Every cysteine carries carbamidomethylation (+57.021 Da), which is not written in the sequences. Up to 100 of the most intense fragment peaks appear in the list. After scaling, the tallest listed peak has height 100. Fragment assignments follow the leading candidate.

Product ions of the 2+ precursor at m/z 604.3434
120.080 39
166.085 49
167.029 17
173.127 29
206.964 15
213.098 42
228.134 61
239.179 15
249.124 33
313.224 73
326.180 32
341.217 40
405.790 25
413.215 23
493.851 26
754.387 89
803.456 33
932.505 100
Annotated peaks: 213.098 y2 +GH | 326.180 y3 +I | 413.215 y4 +S | 754.387 y8 | 228.134 b3 +IGG | 341.217 b4 +L | 313.224 a4
Putative peptide: IGGLIGANVSIGH, very strong
Modified residues: none
Theoretical neutral mass: 1206.6721 Da
Termini: one end was not made by the enzyme

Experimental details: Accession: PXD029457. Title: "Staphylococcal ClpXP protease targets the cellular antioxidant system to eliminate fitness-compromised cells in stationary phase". Origin (species): Staphylococcus aureus. Protein cleavage by trypsin. Measured on Orbitrap Fusion Lumos.